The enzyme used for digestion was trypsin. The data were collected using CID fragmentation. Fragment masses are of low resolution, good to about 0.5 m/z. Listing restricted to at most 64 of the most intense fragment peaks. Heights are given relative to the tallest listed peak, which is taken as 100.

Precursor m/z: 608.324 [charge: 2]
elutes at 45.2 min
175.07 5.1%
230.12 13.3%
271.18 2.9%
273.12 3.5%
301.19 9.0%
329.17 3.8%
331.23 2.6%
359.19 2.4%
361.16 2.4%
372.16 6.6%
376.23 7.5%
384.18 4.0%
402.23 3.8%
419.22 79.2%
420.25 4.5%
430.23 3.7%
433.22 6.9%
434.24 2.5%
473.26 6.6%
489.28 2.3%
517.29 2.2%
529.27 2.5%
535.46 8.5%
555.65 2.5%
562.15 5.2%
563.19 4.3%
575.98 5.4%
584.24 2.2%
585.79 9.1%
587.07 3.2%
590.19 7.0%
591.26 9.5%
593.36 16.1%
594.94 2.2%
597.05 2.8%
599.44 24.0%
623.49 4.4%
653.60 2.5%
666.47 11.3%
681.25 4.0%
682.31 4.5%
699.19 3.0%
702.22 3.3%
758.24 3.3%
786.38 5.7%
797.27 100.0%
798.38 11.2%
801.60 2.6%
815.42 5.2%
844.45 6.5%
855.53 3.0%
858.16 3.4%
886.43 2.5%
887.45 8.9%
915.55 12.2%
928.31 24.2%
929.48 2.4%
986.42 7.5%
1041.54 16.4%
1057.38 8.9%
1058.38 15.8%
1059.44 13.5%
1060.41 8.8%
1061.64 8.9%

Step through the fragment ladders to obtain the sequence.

Charge 2+ and m/z 608.324 put the neutral mass of the precursor at 1214.633 Da.

For the y series, read from the C-terminus and start from water plus a proton (19.018):
y1 175.07: +156.05 = R
y3 419.22: +244.15 = a mass that would fit D + E, or F + P, or L/I + M, or M(+15.99) + P
y5 681.25: +262.03 = a mass that would fit D + F, or D + M(+15.99), or M + M, or V + Y
y6 844.45: +163.20 = Y
y7 915.55: +71.10 = A
From the last y ion to the intact peptide (MH+): 300.09 = A with the terminal +229.16

The b series is read from the N-terminus and starts from a proton (1.007):
b1 301.19: +300.18 = A with the terminal +229.16
b2 372.16: +70.97 = A
b3 535.46: +163.30 = Y
b4 682.31: +146.85 = F
b5 797.27: +114.96 = D
b6 928.31: +131.04 = M
b7 1041.54: +113.23 = L/I
Step from the last b ion to MH+ less water: 156.09 = R

Record: peptide [+229.1629]-AAYFDMIR, matched; mass 1214.632 Da, calculated. The steps do not tell L from I, so the letters chosen there are not shown by the ladders.

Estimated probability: 99%
Peaks accounted for:
- y1, 175.07
- y2-NH3, 271.18
- a1, 273.12
- b1, 301.19
- b2, 372.16
- y3-NH3, 402.23
- y3, 419.22
- y3 isotope, 420.25
- b3, 535.46
- precursor-H2O++, 599.44
- y5, 681.25
- b4, 682.31
- b5, 797.27
- b5 isotope, 798.38
- y6, 844.45
- y7, 915.55
- b6, 928.31
- b6 isotope, 929.48
- b7, 1041.54